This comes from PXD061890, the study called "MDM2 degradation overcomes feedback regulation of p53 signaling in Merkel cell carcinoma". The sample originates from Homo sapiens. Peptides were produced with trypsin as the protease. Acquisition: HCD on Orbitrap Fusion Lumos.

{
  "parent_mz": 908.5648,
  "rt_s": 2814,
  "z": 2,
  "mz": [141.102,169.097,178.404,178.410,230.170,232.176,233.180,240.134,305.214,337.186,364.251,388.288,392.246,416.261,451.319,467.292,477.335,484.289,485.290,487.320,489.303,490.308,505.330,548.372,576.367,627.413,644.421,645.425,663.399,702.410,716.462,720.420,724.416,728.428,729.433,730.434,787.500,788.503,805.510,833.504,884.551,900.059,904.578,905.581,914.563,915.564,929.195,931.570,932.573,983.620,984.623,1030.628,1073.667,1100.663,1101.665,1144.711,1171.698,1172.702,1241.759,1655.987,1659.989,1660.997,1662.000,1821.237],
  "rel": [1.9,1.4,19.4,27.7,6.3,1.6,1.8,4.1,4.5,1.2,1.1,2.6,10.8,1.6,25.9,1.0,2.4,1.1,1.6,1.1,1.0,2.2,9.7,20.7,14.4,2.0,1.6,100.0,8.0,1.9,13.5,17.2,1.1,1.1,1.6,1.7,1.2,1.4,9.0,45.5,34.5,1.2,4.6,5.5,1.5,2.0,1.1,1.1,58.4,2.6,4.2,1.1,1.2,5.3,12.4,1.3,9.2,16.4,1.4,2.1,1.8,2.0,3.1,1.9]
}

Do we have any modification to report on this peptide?
Reportable modification: yes; a TMTpro tag on the N-terminus and a TMTpro tag on K13.

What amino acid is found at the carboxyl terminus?
Lysine, written K.

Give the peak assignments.
451.319 (y1) | 548.372 (y2) | 645.425 (y3) | 716.462 (y4) | 787.500 (y5) | 884.551 (y6) | 983.620 (y7) | 392.246 (b1) | 505.330 (b2) | 576.367 (b3) | 663.399 (b4) | 720.420 (b5) | 833.504 (b6) | 932.573 (b7) | 1100.663 (b9) | 1171.698 (b10) | 627.413 (y3-H2O) | 487.320 (b2-H2O) | 702.410 (b5-H2O) | 914.563 (b7-H2O) | 364.251 (a1) | 477.335 (a2) | 805.510 (a6) | 904.578 (a7) | 141.102 (int PA-CO) | 169.097 (int PA) | 240.134 (int PAA) | 337.186 (int PAAP) | 305.214 (intact tag)

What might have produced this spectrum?
[TMTpro]-SLASGLVPAAPPK[TMTpro] (0.99)

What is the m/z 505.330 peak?
The peak at m/z 505.330 belongs to b2, i.e. the first 2 residues (SL), charge 1+.

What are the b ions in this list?
b1, b2, b3, b4, b5, b6, b7, b9 and b10.